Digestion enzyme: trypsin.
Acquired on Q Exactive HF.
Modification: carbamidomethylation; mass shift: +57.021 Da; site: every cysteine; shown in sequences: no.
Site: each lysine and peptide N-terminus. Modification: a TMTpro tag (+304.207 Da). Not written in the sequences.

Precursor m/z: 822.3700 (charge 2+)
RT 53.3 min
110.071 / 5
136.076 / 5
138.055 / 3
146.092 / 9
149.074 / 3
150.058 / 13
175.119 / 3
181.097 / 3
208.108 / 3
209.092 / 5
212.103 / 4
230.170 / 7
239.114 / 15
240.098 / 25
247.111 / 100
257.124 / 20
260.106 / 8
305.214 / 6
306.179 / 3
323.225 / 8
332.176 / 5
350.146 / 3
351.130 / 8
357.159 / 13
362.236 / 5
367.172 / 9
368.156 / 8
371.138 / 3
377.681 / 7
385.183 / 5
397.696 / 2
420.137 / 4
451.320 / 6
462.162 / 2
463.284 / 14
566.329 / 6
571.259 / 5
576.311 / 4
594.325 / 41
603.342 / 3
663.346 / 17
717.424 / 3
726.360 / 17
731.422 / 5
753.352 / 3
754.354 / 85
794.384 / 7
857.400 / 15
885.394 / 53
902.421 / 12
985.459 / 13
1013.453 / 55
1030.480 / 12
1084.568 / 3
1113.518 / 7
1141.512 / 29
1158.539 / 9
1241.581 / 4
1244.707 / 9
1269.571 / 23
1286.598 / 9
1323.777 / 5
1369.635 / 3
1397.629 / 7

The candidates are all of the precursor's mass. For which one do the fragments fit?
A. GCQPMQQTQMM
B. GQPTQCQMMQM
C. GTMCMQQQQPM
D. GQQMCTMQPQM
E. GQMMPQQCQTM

Selected: C, GTMCMQQQQPM. Count of matched b and y ions: 2 for A, 2 for B, 11 for C, 4 for D and 2 for E.

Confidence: almost certain, 99%
Annotation: 247.111 [y2], 754.354 [b4], 1013.453 [b6], 885.394 [b5], 594.325 [b3], 1141.512 [b7], 1269.571 [b8], 257.124 [int. QQ], 726.360 [a4], 857.400 [a5], 463.284 [b2], 985.459 [a6], 150.058 [y1], 357.159 [y3-H2O], 260.106 [int. MQ], 1397.629 [b9], 1113.518 [a7], 305.214 [cleaved tag], 566.329 [a3], 362.236 [b1], 385.183 [int. QQQ], 1241.581 [a8], 420.137 [int. CMQ], 576.311 [b3-H2O], 1369.635 [a9]